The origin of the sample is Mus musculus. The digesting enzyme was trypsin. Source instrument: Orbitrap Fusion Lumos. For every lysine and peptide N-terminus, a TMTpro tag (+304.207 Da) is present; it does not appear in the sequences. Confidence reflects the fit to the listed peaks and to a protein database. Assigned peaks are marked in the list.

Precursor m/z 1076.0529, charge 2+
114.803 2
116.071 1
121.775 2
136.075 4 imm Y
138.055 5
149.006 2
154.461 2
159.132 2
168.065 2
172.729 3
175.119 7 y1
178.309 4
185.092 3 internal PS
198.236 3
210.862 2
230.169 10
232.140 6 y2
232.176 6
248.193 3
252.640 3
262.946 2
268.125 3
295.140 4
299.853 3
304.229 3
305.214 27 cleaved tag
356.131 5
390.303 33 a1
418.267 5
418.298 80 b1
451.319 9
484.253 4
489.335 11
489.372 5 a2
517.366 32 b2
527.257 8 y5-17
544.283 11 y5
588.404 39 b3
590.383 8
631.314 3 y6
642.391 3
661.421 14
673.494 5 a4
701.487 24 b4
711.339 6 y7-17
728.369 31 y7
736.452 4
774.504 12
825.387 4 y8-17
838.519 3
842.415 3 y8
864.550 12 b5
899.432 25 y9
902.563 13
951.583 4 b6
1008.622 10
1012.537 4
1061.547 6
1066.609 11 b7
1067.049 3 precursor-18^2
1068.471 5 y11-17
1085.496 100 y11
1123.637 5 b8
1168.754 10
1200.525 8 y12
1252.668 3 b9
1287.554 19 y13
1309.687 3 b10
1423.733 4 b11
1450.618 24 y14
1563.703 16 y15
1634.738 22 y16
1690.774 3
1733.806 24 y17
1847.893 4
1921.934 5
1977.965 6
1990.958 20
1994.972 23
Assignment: IVALYSDGEGNPSPSQGR
Est. probability: 0.99
Modified residues: only the fixed ones
Monoisotopic mass: 2150.0929 Da
Precursor error: -0.7 ppm
From protein: Collagen alpha-1(XII) chain (Col12a1, Q60847)
Protein positions: 2006-2023
Peptide ends: one end was not made by the enzyme
Order not fixed by the main ion series: P14-Q16